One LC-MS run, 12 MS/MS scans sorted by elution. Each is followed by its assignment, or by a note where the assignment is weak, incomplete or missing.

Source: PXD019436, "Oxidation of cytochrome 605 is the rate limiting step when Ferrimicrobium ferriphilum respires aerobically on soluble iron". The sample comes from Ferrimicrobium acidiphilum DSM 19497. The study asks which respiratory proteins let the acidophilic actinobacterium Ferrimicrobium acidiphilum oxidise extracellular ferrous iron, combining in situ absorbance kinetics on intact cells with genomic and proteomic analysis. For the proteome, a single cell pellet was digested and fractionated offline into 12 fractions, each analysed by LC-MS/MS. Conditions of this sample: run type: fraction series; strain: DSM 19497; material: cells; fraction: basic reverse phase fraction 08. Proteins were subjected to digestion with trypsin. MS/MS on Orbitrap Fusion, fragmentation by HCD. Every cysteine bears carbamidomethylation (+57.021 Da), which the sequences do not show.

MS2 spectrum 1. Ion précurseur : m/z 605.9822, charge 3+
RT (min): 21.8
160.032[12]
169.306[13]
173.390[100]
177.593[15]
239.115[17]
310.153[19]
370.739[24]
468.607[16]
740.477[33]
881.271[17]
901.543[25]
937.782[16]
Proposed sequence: KWTEEM[Oxidation]SPAPGLPTKK
Confidence: 50%
Other candidates: something unlisted (50%)
Observed mass: 1814.925 Da
Fragment assignments: 740.48 y7+, 370.74 y7++

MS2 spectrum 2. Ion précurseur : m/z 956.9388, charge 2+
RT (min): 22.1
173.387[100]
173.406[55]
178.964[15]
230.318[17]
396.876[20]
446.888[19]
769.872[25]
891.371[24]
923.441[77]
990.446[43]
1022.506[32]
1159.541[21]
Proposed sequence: TSADNQHHVPTWNYSR
Confidence: 60%
Other candidates: something unlisted (40%)
Observed mass: 1911.863 Da
Fragment assignments: 923.44 y7+, 990.45 b9+, 1022.51 y8+, 769.87 y12++, 891.37 b8+

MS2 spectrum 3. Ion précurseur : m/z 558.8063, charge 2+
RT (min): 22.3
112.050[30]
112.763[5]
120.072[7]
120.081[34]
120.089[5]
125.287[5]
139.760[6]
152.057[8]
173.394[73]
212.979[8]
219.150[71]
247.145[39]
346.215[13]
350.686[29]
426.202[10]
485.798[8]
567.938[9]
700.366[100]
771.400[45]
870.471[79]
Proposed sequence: FVVAPAQEQK
Confidence: 90%
Mods: none; Calculated monoisotopic mass: 1115.5975 Da; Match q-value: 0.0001; Taxon: Ferrimicrobium acidiphilum; Observed mass: 1115.598 Da
Fragment assignments: 700.37 y6+, 870.47 y8+, 219.15 a2+, 771.40 y7+, 247.15 b2+, 120.08 F immonium, 350.69 y6++, 346.22 b3+, 426.20 internal PAQE

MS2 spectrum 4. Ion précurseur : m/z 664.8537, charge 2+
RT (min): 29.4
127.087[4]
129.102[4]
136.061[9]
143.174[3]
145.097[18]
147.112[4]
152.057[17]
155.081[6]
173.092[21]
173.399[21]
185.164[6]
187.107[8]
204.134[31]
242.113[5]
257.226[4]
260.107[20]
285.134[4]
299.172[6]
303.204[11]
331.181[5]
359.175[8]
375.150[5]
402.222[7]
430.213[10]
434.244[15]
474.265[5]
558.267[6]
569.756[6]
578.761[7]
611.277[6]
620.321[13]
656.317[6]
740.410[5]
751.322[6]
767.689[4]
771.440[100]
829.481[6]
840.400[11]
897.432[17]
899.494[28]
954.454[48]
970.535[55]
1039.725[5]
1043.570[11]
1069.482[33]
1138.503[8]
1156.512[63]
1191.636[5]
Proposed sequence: GAMVAQPSIGELR
Confidence: 90%
Mods: none; Calculated monoisotopic mass: 1327.6918 Da; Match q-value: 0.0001; Taxon: Ferrimicrobium acidiphilum; Observed mass: 1327.693 Da
Fragment assignments: 771.44 y7+, 970.54 y9+, 899.49 y8+, 260.11 b3+, 430.21 b5+, 359.18 b4+, 558.27 b6+, 299.17 internal VAQ, 331.18 a4+, 474.27 y4+

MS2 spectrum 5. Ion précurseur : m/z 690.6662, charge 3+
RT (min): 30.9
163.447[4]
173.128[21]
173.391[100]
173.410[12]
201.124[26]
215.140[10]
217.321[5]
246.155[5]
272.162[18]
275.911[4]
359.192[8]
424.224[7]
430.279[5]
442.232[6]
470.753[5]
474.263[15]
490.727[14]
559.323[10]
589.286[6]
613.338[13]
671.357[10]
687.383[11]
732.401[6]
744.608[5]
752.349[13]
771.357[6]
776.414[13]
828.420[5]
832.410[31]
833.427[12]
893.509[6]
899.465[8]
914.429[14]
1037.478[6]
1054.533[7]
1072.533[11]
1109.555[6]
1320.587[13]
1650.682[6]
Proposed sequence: EILSGHLPEGGPMYDPETK
Confidence: 90%
Mods: none; Calculated monoisotopic mass: 2068.9776 Da; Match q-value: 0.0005; Taxon: Ferrimicrobium acidiphilum; Observed mass: 2068.977 Da
Fragment assignments: 474.26 y4+, 914.43 y17++, 490.73 y8++, 1320.59 y12+, 752.35 y6+, 1072.53 b11-H2O+, 215.14 a2+, 359.19 y3-H2O+, 732.40 b7-H2O+, 1037.48 y9+, 589.29 y5+

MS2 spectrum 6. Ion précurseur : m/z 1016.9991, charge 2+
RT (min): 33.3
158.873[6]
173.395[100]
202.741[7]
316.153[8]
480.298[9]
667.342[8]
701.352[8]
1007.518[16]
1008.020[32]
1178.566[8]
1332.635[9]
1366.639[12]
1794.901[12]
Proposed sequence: THSLDLLDDSQLASYQAR
Confidence: 60%
Other candidates: something unlisted (40%)
Observed mass: 2031.984 Da
Fragment assignments: 1794.90 y16+, 1366.64 y12+, 667.34 b6+

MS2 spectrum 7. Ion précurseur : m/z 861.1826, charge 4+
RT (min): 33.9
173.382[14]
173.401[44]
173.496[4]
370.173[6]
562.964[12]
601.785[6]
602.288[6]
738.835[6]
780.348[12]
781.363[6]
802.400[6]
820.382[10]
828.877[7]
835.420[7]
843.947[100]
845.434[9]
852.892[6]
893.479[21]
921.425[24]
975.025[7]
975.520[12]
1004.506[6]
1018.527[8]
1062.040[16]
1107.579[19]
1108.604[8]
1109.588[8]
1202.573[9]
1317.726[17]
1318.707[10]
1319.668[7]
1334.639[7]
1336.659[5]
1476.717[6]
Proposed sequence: KEYEELEPTTVSSYVPSNAPIPDHEVIIER
Confidence: 90%
Mods: none; Calculated monoisotopic mass: 3440.6987 Da; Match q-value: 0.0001; Taxon: Ferrimicrobium acidiphilum; Observed mass: 3440.701 Da
Fragment assignments: 843.95 y15++, 921.43 b7+, 893.48 y16++, 1107.58 y9+, 1317.73 y11+, 1062.04 y19++, 975.52 y17++ iso1, 562.96 y15+++, 820.38 b14-NH3++, 1202.57 b10-H2O+, 1018.53 y18++, 975.03 y17++, 835.42 y15-NH3++, 828.88 b14++, 602.29 b10-H2O++ iso1, 370.17 internal PSNA, 601.79 b10-H2O++, 738.84 b13-NH3++

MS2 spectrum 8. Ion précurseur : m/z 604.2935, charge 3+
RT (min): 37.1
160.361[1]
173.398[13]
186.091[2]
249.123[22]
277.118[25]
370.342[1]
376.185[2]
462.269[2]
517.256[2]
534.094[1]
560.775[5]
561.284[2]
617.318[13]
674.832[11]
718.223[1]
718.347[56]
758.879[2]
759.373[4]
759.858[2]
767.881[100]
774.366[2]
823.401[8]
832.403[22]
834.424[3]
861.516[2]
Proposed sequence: FEVSDLSEIEAEMRR
Confidence: 99%
Mods: none; Calculated monoisotopic mass: 1809.8567 Da; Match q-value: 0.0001; Taxon: Ferrimicrobium acidiphilum; Observed mass: 1809.859 Da
Fragment assignments: 767.88 y13++, 718.35 y12++, 277.12 b2+, 249.12 a2+, 832.40 y14++, 617.32 y10++, 674.83 y11++, 823.40 y14-H2O++, 560.78 y9++, 759.37 y13-NH3++, 517.26 y8++, 376.19 b3+, 758.88 y13-H2O++

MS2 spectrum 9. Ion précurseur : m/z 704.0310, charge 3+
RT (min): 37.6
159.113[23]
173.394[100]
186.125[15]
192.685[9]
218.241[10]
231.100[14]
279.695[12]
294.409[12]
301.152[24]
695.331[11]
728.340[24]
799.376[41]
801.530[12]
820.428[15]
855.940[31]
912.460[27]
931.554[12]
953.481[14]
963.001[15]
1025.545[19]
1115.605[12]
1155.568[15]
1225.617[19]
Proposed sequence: SVNVATLEAAELLASDDHVR
Confidence: 90%
Mods: none; Calculated monoisotopic mass: 2109.0702 Da; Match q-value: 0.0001; Taxon: Ferrimicrobium acidiphilum; Observed mass: 2109.071 Da
Fragment assignments: 799.38 y7+, 855.94 y16++, 912.46 y8+, 728.34 y6+, 301.15 b3+, 159.11 a2+, 1025.55 y9+, 1225.62 y11+, 820.43 y15++, 953.48 y18-H2O++

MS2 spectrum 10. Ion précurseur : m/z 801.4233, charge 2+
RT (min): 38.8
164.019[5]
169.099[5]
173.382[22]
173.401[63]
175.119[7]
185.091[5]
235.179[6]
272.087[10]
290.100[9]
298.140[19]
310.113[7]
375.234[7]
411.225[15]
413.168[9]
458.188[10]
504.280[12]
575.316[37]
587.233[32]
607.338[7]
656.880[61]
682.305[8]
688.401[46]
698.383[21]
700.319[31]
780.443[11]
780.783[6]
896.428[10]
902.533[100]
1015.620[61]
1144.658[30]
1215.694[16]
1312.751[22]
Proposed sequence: SSDPAEITILAESIR
Confidence: 99%
Mods: none; Calculated monoisotopic mass: 1600.8308 Da; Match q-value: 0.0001; Taxon: Ferrimicrobium acidiphilum; Observed mass: 1600.832 Da
Fragment assignments: 902.53 y8+, 656.88 y12++, 1015.62 y9+, 688.40 y6+, 575.32 y5+, 587.23 b6+, 700.32 b7+, 1144.66 y10+, 1312.75 y12+, 298.14 internal PAE, 1215.69 y11+, 411.23 internal PAEI, 504.28 y4+, 896.43 b9-H2O+, 458.19 b5+, 272.09 b3-H2O+, 413.17 internal DPAE, 290.10 b3+, 682.31 b7-H2O+, 175.12 y1+, 375.23 y3+, 169.10 internal PA

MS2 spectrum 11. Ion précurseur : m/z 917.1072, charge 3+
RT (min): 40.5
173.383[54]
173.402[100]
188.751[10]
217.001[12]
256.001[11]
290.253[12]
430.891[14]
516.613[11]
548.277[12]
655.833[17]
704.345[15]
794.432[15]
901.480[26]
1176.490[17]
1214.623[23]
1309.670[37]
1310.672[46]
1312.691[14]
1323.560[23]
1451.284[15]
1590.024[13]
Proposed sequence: DPATGDQGVYGDFLVNAQGEDVVAGVR
Confidence: 60%
Other candidates: something unlisted (40%)
Observed mass: 2748.300 Da
Fragment assignments: 901.48 y9+, 1323.56 b13+, 1214.62 y12+, 1176.49 b12+

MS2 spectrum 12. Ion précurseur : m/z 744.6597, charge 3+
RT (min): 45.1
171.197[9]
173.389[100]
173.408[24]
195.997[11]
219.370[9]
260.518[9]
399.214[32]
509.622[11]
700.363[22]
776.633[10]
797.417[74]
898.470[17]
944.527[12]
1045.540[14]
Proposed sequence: EFDQMEMEFFTPPELADR
Confidence: 60%
Other candidates: something unlisted (40%)
Observed mass: 2230.957 Da
Fragment assignments: 797.42 y7+, 399.21 y7++, 700.36 y6+, 898.47 y8+, 1045.54 y9+